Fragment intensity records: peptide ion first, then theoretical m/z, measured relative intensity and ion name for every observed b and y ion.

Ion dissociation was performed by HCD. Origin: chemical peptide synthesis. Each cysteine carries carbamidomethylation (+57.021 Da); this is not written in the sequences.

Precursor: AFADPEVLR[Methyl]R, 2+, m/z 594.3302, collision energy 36
175.119   8 <y1>
219.113   10 <b2>
290.150   2 <b3>
392.245   100 <y6^2>
405.177   1 <b4>
449.759   1 <y7^2>
485.277   1 <y8^2>
557.388   1 <y4>
558.812   1 <y9^2>
783.484   5 <y6>

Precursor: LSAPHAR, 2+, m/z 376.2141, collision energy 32
175.119   33 <y1>
201.123   40 <b2>
240.638   66 <y4^2>
246.156   15 <y2>
276.156   8 <y5^2>
383.215   31 <y3>
480.268   100 <y4>
551.305   45 <y5>
638.337   99 <y6>

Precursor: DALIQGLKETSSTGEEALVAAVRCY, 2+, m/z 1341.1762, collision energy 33
187.071   19 <b2>
300.155   100 <b3>
413.239   38 <b4>
498.213   25 <y3>
597.281   19 <y4>
598.320   44 <b6>
668.318   31 <y5>
711.404   25 <b7>
739.356   69 <y6>
838.424   31 <y7>
951.508   19 <y8>
968.541   19 <b9>
985.978   12 <y18^2>
1022.545   12 <y9>
1042.520   12 <y19^2>
1069.589   12 <b10>
1071.031   12 <y20^2>
1135.060   12 <y21^2>
1151.588   12 <y10>
1191.602   12 <y22^2>
1283.663   6 <y24^2>
1525.732   12 <y14>

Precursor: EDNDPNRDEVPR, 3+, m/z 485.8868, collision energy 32
175.119   3 <y1>
245.077   2 <b2>
272.172   10 <y2>
371.240   5 <y3>
386.209   4 <y6^2>
443.230   7 <y7^2>
491.757   100 <y8^2>
500.283   5 <y4>
549.270   7 <y9^2>
606.292   11 <y10^2>
615.310   4 <y5>
663.805   6 <y11^2>

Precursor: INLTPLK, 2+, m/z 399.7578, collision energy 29
147.113   23 <y1>
228.134   58 <b2>
260.197   22 <y2>
357.250   8 <y3>
458.297   100 <y4>
571.381   37 <y5>
685.424   37 <y6>

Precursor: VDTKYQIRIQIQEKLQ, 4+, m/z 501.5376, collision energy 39
147.076   100 <y1>
215.103   22 <b2>
260.160   57 <y2>
323.182   2 <y5^2>
368.187   15 <b6^2>
388.255   28 <y3>
443.753   2 <y7^2>
444.245   2 <b4>
502.780   7 <b8^2>
517.298   22 <y4>
559.322   4 <b9^2>
563.333   10 <y13^3>
578.346   4 <y9^2>
597.016   4 <y14^3>
607.309   2 <b5>
623.351   10 <b10^2>
634.888   6 <y10^2>
645.357   11 <y5>
698.917   33 <y11^2>
758.441   7 <y6>
780.449   26 <y12^2>
844.496   5 <y13^2>
1004.552   2 <b8>

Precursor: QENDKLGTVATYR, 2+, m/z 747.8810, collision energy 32
175.119   11 <y1>
258.108   7 <b2>
338.182   5 <y2>
372.151   3 <b3>
439.230   7 <y3>
487.178   3 <b4>
504.795   10 <y9^2>
510.267   17 <y4>
562.309   3 <y10^2>
609.336   12 <y5>
615.273   3 <b5>
619.330   13 <y11^2>
683.852   8 <y12^2>
710.383   15 <y6>
728.357   5 <b6>
767.405   100 <y7>
880.489   65 <y8>
1008.584   21 <y9>
1123.611   10 <y10>
1237.654   14 <y11>

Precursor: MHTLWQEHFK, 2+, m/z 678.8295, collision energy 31
147.113   26 <y1>
269.107   100 <b2>
294.181   14 <y2>
370.154   14 <b3>
431.240   17 <y3>
560.283   6 <y4>
613.309   3 <y9^2>
874.421   17 <y6>
987.505   14 <y7>
1088.552   34 <y8>